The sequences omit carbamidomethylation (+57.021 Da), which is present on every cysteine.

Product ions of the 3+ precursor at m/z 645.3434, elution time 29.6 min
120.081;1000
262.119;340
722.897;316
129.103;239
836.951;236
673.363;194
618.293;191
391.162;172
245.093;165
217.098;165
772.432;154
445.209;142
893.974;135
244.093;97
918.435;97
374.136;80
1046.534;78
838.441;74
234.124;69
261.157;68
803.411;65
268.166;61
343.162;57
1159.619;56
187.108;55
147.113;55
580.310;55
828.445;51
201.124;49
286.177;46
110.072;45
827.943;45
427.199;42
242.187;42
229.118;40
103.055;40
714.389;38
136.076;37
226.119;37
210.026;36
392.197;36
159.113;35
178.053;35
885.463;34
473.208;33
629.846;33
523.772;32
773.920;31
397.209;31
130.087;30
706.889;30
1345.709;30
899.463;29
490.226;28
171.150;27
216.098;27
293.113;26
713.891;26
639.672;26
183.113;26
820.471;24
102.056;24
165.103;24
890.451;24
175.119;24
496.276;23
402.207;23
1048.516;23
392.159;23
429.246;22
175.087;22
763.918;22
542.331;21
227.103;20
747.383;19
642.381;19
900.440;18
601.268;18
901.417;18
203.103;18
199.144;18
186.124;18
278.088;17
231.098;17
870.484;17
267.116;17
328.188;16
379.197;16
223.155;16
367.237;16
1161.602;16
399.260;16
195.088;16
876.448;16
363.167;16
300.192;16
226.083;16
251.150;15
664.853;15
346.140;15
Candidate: FNEVVSVLKDGKPEMNK - confident
Mods: none
Elemental formula: C85H140N22O27S
Mass error: +5.4 ppm
Matched intensity: 79%
Cleavages seen: 14 of 16
From protein: Unconventional myosin-VI (MYO6, Q9UM54)
Location: 853-869
Observed mass: 1933.008 Da
Order not shown by the fragments: G11-K12, P13-E14
Peak annotations:
* 120.08 = Imm-F
* 262.12 = b2
* 722.90 = y13^2
* 129.10 = y1-18
* 836.95 = y15^2
* 673.36 = y12^2
* 618.29 = y5
* 391.16 = b3
* 245.09 = b2-17
* 772.43 = y14^2
* 893.97 = y16^2
* 244.09 = NE internal
* 918.44 = y8
* 374.14 = b3-17
* 1046.53 = y9
* 234.12 = a2
* 261.16 = y2
* 803.41 = y7
* 268.17 = VVS-18 internal
* 343.16 = NEV internal
* 1159.62 = y10
* 187.11 = VS internal
* 147.11 = y1
* 580.31 = y10^2
* 828.45 = y15-17^2
* 201.12 = EV-28 internal
* 286.18 = VVS internal
* 827.94 = y15-18^2
* 242.19 = LK internal
* 229.12 = EV internal
* 714.39 = y13-17^2
* 392.20 = y3
* 159.11 = VS-28 internal
* 473.21 = b4-17
* 629.85 = y11^2
* 523.77 = y9^2
* 130.09 = y1-17
* 1345.71 = y12
* 490.23 = b4
* 171.15 = VV-28 internal
* 216.10 = NE-28 internal
* 713.89 = y13-18^2
* 639.67 = prec-17^3
* 102.06 = Imm-E
* 402.21 = y7^2
* 429.25 = KDGK internal
* 763.92 = y14-17^2
* 227.10 = PE internal
* 601.27 = y5-17
* 901.42 = y8-17
* 199.14 = VV internal
* 186.12 = GK internal
* 328.19 = EVV internal
* 399.26 = VSVL internal
* 363.17 = a3
* 300.19 = SVL internal
* 226.08 = NE-18 internal
* 664.85 = y12-17^2

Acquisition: Source organism: Homo sapiens. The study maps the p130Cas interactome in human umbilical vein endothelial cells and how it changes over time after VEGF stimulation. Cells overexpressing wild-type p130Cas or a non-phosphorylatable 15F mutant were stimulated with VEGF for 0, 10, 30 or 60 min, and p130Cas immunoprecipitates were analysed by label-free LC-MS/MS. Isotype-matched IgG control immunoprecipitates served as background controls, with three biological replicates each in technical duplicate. Recorded for this sample: strain: HUVEC; material: endothelial cell lysate immunoprecipitate; treatment: VEGF; time: 60 min; method: nanoLC-MS/MS Q Exactive, label-free DDA. Digestion protease: trypsin. Fragmentation technique: HCD.